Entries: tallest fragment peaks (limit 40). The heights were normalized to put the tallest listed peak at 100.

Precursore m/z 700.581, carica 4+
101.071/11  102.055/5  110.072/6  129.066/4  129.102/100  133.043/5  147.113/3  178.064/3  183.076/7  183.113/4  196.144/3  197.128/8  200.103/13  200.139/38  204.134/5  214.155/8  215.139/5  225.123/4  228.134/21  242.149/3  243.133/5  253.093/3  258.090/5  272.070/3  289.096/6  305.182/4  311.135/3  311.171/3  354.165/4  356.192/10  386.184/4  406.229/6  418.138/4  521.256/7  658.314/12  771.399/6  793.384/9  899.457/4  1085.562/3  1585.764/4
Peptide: (cam)-VAQLEAQC(cam)QEPC(cam)KDSVQIHDTTGK
P(correct): 0.70
Neutral mass: 2798.295 Da
What each peak is: 147.113 -> y1 +K | 204.134 -> y2 +G | 305.182 -> y3 +T | 406.229 -> y4 +T | 521.256 -> y5 +D | 658.314 -> y6 +H | 771.399 -> y7 +I | 899.457 -> y8 +Q | 1085.562 -> y10 +SV | 1585.764 -> y14 | 793.384 -> y14++ | 228.134 -> b2 +(cam)-VA | 356.192 -> b3 +Q | 129.102 -> a1 | 200.139 -> a2 | 200.103 -> internal AQ | 214.155 -> internal QL-CO | 215.139 -> internal LE-CO | 225.123 -> internal LE-H2O | 242.149 -> internal QL | 243.133 -> internal LE | 253.093 -> internal HD | 258.090 -> internal PC(cam) | 289.096 -> internal QC(cam) | 386.184 -> internal PC(cam)K | 418.138 -> internal C(cam)QE | 101.071 -> Imm-Q | 102.055 -> Imm-E | 110.072 -> Imm-H | 133.043 -> Imm-C(cam)

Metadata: The biological material was derived from Mus musculus. Sample conditions: strain: CD1; material: plasma; extract: heparin-bound fraction; health: normal pancreas. The enzyme used for digestion was trypsin. MS instrument: Q Exactive.